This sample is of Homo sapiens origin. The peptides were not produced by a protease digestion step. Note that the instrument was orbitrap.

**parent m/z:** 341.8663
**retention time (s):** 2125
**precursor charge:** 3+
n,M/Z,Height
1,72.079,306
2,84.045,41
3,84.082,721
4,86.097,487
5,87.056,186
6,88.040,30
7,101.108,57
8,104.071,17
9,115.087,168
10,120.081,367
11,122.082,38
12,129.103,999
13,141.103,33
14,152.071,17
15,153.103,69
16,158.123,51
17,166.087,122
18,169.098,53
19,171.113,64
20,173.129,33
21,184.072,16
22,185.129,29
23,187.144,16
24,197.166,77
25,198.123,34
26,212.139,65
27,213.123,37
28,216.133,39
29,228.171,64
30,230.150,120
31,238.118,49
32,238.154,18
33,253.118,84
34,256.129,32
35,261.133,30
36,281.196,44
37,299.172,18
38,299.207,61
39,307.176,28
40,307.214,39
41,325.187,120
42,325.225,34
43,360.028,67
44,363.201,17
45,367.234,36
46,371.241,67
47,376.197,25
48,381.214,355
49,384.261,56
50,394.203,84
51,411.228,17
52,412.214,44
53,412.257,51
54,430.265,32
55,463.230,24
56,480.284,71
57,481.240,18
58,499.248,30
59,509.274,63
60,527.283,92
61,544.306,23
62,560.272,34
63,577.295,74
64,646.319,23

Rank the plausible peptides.
  KTLSNVKSF: firm, 99%

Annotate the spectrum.
imm K-NH3 84.082, imm L/I 86.097, imm F 120.081, y3+ 381.214, imm V 72.079, imm N 87.056, y1+ 166.087, b2+ 230.150, b5-NH3+ 527.283, y2+ 253.118, y5-NH3+ 577.295, y4+ 480.284, b2-H2O+ 212.139, a1+ 101.108, b4-H2O+ 412.257, b2-NH3+ 213.123, b3-H2O+ 325.225, b4+ 430.265, b5+ 544.306, y3-H2O+ 363.201

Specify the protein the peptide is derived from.
Protein CIP2A (CIP2A, Q8TCG1), residues 181 to 189.

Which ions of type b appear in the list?
b2, b4 and b5.